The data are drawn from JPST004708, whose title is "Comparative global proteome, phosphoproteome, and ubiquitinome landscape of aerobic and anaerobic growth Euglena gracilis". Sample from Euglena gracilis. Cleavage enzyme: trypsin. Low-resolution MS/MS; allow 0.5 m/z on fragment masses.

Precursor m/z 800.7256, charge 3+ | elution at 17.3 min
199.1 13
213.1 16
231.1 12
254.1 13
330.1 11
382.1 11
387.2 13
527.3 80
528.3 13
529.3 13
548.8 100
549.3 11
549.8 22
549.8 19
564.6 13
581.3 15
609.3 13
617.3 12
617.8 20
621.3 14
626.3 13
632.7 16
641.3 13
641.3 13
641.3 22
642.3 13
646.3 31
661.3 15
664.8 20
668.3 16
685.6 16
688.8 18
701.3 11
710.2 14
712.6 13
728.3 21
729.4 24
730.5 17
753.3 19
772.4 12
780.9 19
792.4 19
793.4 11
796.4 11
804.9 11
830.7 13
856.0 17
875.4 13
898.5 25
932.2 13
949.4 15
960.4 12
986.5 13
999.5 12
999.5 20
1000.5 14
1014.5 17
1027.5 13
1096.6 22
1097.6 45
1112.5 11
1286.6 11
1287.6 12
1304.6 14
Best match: (ac)-STVTNTK(gg)SSNGAPTVASNPPSAR [90%]
PTMs: acetylation on the N-terminus and a diglycine remnant of ubiquitin on K7; Chemical formula: C97H162N32O39; Calculated monoisotopic mass: 2399.1677 Da; Mass error: -5.3 ppm; Bond coverage: 10 of 22; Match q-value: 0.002; Source protein: Protein kinase A (B5THA3); Order taken from the database: S1-T2, T4-T6, K7-G11, V15-A16, P19-R23
Fragment matches:
199.1 13 n/a
213.1 16 b2-H2O
231.1 12 b2
254.1 13 n/a
330.1 11 b3
382.1 11 n/a
387.2 13 n/a
527.3 80 y5
528.3 13 n/a
529.3 13 n/a
548.8 100 y11^2+
549.3 11 n/a
549.8 22 n/a
549.8 19 n/a
564.6 13 n/a
581.3 15 n/a
609.3 13 n/a
617.3 12 n/a
617.8 20 b11^2+
621.3 14 n/a
626.3 13 n/a
632.7 16 n/a
641.3 13 n/a
641.3 13 n/a
641.3 22 y6
642.3 13 n/a
646.3 31 b6
661.3 15 n/a
664.8 20 n/a
668.3 16 n/a
685.6 16 n/a
688.8 18 n/a
701.3 11 b13^2+
710.2 14 n/a
712.6 13 n/a
728.3 21 y7
729.4 24 n/a
730.5 17 n/a
753.3 19 n/a
772.4 12 n/a
780.9 19 n/a
792.4 19 b15-H2O^2+
793.4 11 n/a
796.4 11 n/a
804.9 11 n/a
830.7 13 n/a
856.0 17 n/a
875.4 13 n/a
898.5 25 y9
932.2 13 n/a
949.4 15 n/a
960.4 12 n/a
986.5 13 n/a
999.5 12 n/a
999.5 20 y10
1000.5 14 y10 isotope
1014.5 17 n/a
1027.5 13 n/a
1096.6 22 y11
1097.6 45 n/a
1112.5 11 n/a
1286.6 11 b12-H2O
1287.6 12 n/a
1304.6 14 b12